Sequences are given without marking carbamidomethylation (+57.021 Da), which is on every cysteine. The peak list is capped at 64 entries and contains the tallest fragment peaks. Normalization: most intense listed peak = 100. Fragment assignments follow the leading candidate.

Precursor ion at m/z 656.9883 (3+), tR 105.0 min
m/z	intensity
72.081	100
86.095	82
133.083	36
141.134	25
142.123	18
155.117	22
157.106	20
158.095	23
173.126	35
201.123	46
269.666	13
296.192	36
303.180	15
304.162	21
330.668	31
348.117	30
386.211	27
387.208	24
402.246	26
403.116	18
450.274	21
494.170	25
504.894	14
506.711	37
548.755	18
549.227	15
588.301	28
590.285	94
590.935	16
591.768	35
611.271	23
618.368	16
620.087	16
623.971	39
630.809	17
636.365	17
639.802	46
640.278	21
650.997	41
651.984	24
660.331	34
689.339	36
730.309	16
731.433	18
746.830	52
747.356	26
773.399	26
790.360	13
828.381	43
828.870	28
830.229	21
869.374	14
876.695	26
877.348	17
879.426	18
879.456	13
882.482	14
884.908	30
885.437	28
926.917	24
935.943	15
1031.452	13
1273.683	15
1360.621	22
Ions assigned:
72.081: immonium V
86.095: immonium L/I
158.095: y1-NH3
173.126: a2
201.123: b2
296.192: b3-H2O
303.180: y3
330.668: y6++
387.208: y7++
402.246: y4
590.285: y16+++
623.971: y17+++
639.802: y12++
650.997: parent-H2O+++
660.331: y6
689.339: y13++
828.381: y15++
884.908: y16++
1360.621: y13-NH3
Putative peptide: VTIYDVPADALIEEVAGR and a calcium ion in place of two protons (+37.947 Da), position not fixed by the fragments
P(correct): 0.40
Other contenders: none in contention

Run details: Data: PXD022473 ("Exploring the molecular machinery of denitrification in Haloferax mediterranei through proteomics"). Sample from Haloferax mediterranei ATCC 33500. The protease here was trypsin. The method of fragmentation was CID.